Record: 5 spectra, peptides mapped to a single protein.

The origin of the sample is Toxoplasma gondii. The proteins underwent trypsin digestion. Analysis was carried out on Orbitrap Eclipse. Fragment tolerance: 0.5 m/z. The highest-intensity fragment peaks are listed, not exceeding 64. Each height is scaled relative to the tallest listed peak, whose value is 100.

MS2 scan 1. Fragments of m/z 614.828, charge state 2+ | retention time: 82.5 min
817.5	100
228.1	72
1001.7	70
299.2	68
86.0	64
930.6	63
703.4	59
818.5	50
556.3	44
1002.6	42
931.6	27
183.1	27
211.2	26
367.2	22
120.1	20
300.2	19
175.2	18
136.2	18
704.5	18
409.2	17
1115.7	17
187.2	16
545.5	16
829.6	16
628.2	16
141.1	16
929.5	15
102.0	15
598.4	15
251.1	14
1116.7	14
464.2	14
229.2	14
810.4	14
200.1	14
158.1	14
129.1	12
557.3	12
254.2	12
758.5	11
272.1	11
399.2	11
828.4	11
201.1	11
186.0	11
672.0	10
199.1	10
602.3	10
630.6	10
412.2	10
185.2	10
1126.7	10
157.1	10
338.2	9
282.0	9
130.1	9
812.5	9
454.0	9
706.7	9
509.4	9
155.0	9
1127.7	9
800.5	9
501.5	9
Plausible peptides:
* LNALNFFAYR [99%]
Peaks accounted for: 120.1 -> Imm-F, 136.2 -> Imm-Y, 157.1 -> y1-H2O, 175.2 -> y1, 200.1 -> a2, 211.2 -> b2-NH3, 228.1 -> b2, 299.2 -> b3, 338.2 -> y2, 409.2 -> y3, 412.2 -> b4, 501.5 -> y8^2+, 509.4 -> b5-NH3, 556.3 -> y4, 557.3 -> y4 isotope, 703.4 -> y5, 704.5 -> y5 isotope, 817.5 -> y6, 818.5 -> y6 isotope, 930.6 -> y7, 931.6 -> y7 isotope, 1001.7 -> y8, 1002.6 -> y8 isotope, 1115.7 -> y9, 1116.7 -> y9 isotope

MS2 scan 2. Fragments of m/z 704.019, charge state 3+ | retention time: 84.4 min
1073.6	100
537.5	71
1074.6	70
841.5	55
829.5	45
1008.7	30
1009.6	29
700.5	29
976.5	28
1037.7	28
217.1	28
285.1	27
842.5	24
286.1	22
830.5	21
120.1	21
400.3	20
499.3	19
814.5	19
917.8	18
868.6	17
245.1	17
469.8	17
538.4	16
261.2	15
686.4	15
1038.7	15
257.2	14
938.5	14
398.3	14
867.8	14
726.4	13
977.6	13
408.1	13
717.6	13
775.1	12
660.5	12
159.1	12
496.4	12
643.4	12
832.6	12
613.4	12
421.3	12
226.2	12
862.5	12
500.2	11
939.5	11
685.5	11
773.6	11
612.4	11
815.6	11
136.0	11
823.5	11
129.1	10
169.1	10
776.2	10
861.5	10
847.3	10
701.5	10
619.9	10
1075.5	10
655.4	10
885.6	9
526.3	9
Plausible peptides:
* VYHVLNDPVPFEGFSFSR [99%]
Peaks accounted for: 120.1 -> Imm-F, 136.0 -> Imm-Y, 245.1 -> b2-H2O or y2-NH3, 400.3 -> b3, 421.3 -> b7^2+, 469.8 -> b8^2+, 496.4 -> y4, 499.3 -> b4, 537.5 -> y9^2+, 612.4 -> b5, 643.4 -> y5, 700.5 -> y6, 701.5 -> y6 isotope, 726.4 -> b6, 829.5 -> y7, 830.5 -> y7 isotope, 841.5 -> b7, 842.5 -> b7 isotope, 938.5 -> b8, 976.5 -> y8, 977.6 -> y8 isotope, 1037.7 -> b9, 1038.7 -> b9 isotope, 1073.6 -> y9, 1074.6 -> y9 isotope

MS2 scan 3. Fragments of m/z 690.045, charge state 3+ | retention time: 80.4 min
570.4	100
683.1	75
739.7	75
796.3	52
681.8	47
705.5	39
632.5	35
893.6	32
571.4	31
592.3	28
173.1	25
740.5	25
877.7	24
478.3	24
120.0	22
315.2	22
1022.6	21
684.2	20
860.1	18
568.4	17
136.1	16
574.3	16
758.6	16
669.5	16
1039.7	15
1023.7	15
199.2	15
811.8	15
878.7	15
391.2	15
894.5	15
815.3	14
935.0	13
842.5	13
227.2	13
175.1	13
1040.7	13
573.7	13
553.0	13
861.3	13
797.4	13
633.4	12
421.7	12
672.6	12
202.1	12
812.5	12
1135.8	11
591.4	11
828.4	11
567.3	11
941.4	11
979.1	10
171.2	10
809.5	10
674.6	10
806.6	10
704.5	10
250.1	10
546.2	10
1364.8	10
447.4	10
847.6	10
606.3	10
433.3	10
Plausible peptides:
* LSNYLLTGALESHVPGLQR [99%]
Peaks accounted for: 136.1 -> Imm-Y, 173.1 -> a2, 175.1 -> y1, 315.2 -> b3, 447.4 -> y8^2+, 478.3 -> b4, 568.4 -> y10^2+, 570.4 -> y5, 571.4 -> y5 isotope, 574.3 -> b5-NH3, 591.4 -> b5, 632.5 -> y12^2+, 669.5 -> y6, 683.1 -> y13^2+, 704.5 -> b6, 739.7 -> y14^2+, 796.3 -> y15^2+, 806.6 -> y7, 877.7 -> y16^2+, 893.6 -> y8, 894.5 -> y8 isotope, 1022.6 -> y9, 1023.7 -> y9 isotope, 1135.8 -> y10, 1364.8 -> y13

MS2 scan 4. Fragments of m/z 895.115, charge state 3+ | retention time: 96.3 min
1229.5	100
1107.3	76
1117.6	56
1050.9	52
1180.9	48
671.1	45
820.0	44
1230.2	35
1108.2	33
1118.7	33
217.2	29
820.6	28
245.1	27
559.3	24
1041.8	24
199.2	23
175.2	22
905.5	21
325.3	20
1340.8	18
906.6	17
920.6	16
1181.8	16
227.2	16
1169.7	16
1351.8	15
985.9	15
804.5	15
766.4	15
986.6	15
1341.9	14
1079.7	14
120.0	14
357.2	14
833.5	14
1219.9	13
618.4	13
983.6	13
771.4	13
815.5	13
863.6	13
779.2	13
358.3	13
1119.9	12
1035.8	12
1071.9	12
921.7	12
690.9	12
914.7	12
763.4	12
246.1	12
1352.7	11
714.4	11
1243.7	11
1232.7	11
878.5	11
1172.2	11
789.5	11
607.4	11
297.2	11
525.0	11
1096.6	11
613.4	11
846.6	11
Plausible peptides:
* ILPFLEEGRPDLADPDTWSQIDR [99%]
Peaks accounted for: 120.0 -> Imm-F, 175.2 -> y1, 199.2 -> a2, 227.2 -> b2, 559.3 -> y9^2+, 618.4 -> y5, 690.9 -> b12^2+, 766.4 -> y13^2+, 804.5 -> y6, 820.0 -> y21^3+, 905.5 -> y7, 985.9 -> y17^2+, 1050.9 -> y18^2+, 1107.3 -> y19^2+, 1117.6 -> y9, 1118.7 -> y9 isotope, 1180.9 -> y20^2+, 1229.5 -> y21^2+, 1232.7 -> y10

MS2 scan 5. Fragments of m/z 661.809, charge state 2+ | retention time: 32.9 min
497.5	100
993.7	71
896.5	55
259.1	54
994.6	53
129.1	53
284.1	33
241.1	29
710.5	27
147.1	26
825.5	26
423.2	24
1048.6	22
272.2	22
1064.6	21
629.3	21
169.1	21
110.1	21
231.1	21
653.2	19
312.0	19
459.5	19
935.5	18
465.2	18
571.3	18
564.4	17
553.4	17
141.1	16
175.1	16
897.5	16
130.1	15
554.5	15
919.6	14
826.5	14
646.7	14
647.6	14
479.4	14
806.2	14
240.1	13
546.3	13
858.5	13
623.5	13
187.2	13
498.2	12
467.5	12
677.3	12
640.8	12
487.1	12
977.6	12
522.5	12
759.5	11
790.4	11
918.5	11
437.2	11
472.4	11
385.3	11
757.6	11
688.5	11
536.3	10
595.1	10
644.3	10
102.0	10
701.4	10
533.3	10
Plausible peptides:
* EEAPADSTVFEK [99%]
Peaks accounted for: 102.0 -> a1, 129.1 -> y1-H2O, 147.1 -> y1, 231.1 -> a2, 241.1 -> b2-H2O, 259.1 -> b2, 312.0 -> b3-H2O, 423.2 -> y3, 497.5 -> y9^2+, 498.2 -> b5, 522.5 -> y4, 623.5 -> y5, 653.2 -> prec-H2O^2+, 710.5 -> y6, 825.5 -> y7, 826.5 -> y7 isotope, 896.5 -> y8, 897.5 -> y8 isotope, 993.7 -> y9, 994.6 -> y9 isotope, 1064.6 -> y10

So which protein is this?
MYND finger domain-containing protein (TGME49_285810, S8GGU2).

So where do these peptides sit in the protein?
EEAPADSTVFEK (348-359), VYHVLNDPVPFEGFSFSR (481-498), LSNYLLTGALESHVPGLQR (766-784), LNALNFFAYR (789-798), ILPFLEEGRPDLADPDTWSQIDR (1004-1026).

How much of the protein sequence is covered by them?
Sequence coverage is 7% (82 of 1189 residues).